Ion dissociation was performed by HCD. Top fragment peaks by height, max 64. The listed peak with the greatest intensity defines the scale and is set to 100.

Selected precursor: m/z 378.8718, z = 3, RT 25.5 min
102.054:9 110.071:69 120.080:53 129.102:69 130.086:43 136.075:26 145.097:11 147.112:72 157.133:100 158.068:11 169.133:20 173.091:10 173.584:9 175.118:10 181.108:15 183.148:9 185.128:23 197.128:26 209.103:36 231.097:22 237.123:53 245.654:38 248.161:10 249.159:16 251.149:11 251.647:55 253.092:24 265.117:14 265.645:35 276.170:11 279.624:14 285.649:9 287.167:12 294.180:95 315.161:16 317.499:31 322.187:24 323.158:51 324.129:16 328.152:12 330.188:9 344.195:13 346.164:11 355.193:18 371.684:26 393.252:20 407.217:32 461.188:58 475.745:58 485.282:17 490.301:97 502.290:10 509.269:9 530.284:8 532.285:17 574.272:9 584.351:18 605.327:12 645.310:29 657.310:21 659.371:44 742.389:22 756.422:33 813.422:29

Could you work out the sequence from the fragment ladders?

The precursor, m/z 378.8718 with charge state 3+, has neutral mass 1133.594 Da.

y ions in order from the C-terminus, measured from water plus a proton (19.018):
y1 147.112: +128.094 = K
y2 294.180: +147.068 = F
y3 393.252: +99.072 = V
y4 490.301: +97.049 = P
y5 605.327: +115.026 = D
y6 742.389: +137.062 = H
y7 813.422: +71.033 = A
Whole peptide (MH+) minus the last y ion: 321.18 = unidentified residues

For the b series, read from the N-terminus and start from a proton (1.007):
b2 185.128: +184.121 = a gap consistent with A + L/I
b3 322.187: +137.059 = H
b5 530.284: +208.097 = a gap consistent with A + H
b6 645.310: +115.026 = D

Combined: <184.121>HAHDPVFK. These steps give only the mass of each gap.

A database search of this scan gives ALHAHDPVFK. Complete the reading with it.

184.121 Da is AL, whose residues add up to 184.121.
The peptide's calculated mass is 1133.598 Da.

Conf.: confident
Assignments: [(110.071, "imm H"), (120.080, "imm F"), (129.102, "y(1)-H2O"), (130.086, "y(1)-NH3"), (147.112, "y(1)"), (157.133, "a(2)"), (181.108, "int HA-CO"), (185.128, "b(2)"), (197.128, "y(3)++"), (209.103, "int HA"), (245.654, "y(4)++"), (251.149, "int LH"), (253.092, "int HD"), (265.645, "b(5)++"), (276.170, "y(2)-H2O"), (294.180, "y(2)"), (317.499, "y(8)+++"), (322.187, "b(3)"), (323.158, "b(6)++"), (324.129, "int AHD"), (344.195, "int PVF"), (346.164, "int HAH"), (355.193, "y(9)+++"), (371.684, "b(7)++"), (393.252, "y(3)"), (407.217, "y(7)++"), (461.188, "int HAHD"), (475.745, "y(8)++"), (490.301, "y(4)"), (502.290, "a(5)"), (530.284, "b(5)"), (532.285, "y(9)++"), (605.327, "y(5)"), (645.310, "b(6)"), (742.389, "y(6)"), (813.422, "y(7)")]